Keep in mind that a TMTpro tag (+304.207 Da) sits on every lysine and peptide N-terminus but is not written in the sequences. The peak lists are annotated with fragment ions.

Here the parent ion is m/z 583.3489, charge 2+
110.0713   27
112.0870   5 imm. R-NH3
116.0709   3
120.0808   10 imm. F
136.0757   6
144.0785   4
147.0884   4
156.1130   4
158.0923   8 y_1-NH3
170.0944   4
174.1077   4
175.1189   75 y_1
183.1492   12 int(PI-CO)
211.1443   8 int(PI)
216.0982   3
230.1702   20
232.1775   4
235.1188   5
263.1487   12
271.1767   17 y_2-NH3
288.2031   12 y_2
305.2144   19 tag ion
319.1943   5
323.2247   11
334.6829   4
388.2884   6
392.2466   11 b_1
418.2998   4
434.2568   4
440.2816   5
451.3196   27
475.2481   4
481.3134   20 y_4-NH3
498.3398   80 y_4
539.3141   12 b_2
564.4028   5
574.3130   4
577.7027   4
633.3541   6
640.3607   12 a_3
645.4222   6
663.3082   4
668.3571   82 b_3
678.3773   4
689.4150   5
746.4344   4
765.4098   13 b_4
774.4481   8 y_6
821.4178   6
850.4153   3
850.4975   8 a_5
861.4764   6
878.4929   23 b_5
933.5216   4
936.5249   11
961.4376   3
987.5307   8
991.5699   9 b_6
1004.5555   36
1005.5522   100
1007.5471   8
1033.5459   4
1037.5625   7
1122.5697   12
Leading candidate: SFEPILR (confidence 95%)
Elemental formula: C48[13C]7H89N11[15N]2O14
Theoretical neutral mass: 1164.6827 Da
Mass error: +0.4 ppm
Share of listed intensity explained: 51%
Cleavages seen: 6 of 6
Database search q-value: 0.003
Protein: Protein zer-1 homolog (Zer1, Q80ZJ6)
Taxon: Mus musculus
Precursor neutral mass: 1164.683 Da

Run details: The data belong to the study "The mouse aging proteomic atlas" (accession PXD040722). Species of origin: Mus musculus. Conditions of this sample: strain: C57BL/6J; genotype: wild type; mixed in run: ages 6, 15, 24 and 30 months. The proteins had been digested by trypsin. Data acquired on Orbitrap Fusion Lumos.